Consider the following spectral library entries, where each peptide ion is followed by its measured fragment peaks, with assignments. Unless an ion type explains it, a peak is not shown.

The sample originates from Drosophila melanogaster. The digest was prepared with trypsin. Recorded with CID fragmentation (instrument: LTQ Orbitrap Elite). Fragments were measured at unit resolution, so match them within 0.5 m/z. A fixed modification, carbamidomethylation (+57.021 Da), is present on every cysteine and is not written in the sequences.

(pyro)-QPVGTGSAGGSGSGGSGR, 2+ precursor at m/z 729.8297
  (232.3, 14) = y(2)
  (433.4, 27) = y(5)
  (448.4, 41) = b(5)-H2O
  (466.4, 27) = b(5)
  (505.4, 60) = b(6)-H2O
  (520.3, 46) = y(6)
  (576.3, 96) = y(15)++
  (592.4, 23) = b(7)-H2O
  (610.4, 20) = b(7)
  (663.5, 51) = b(8)-H2O
  (778.6, 100) = y(10)
  (849.5, 75) = y(11)
  (882.7, 13) = b(11)
  (936.6, 17) = y(12)
  (993.6, 82) = y(13)
  (994.5, 16) = y(13) 13C
Estimated confidence: almost certain